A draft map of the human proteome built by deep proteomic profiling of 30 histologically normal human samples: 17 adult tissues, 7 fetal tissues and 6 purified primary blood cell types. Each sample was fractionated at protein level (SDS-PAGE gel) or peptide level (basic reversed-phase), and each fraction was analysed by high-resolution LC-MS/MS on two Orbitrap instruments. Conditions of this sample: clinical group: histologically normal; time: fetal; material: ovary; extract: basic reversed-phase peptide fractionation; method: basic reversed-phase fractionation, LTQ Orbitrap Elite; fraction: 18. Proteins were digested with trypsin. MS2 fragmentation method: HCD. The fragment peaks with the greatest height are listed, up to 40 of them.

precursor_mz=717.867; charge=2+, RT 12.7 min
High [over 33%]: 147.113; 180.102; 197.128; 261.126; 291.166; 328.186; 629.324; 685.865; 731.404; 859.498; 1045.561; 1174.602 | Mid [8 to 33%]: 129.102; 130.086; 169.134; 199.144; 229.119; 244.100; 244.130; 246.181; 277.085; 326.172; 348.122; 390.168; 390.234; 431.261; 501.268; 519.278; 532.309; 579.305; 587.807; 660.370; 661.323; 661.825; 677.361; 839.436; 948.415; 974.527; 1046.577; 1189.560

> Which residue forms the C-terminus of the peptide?
Residue: lysine (K).

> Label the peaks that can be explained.
y(1) +K (147.113), y(2) +V (246.181), y(4) +GQ (431.261), y(5) +T (532.309), y(6) +Q (660.370), y(7) +A (731.404), y(8) +K (859.498), y(9) +D (974.527), y(10) +A (1045.561), y(11) +E (1174.602), y(11)²⁺ (587.807), y(12)²⁺ +M(ox) (661.323), b(2) +LM(ox) (261.126), b(3) +E (390.168), b(11) (1189.560), y(1)-H2O (129.102), y(1)-NH3 (130.086), y(12)-CH4SO²⁺ (629.324), b(2)-CH4SO (197.128), b(3)-CH4SO (326.172), precursor-CH4SO²⁺ (685.865), internal-DK (244.130), internal-M(ox)E (277.085), internal-M(ox)EA (348.122), y(12)²⁺ M+1 (661.825)

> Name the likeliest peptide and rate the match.
  LM(ox)EADKAQTGQVK, probability 0.99

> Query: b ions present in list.
b2, b3 and b11.

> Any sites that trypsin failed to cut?
1 (after K6).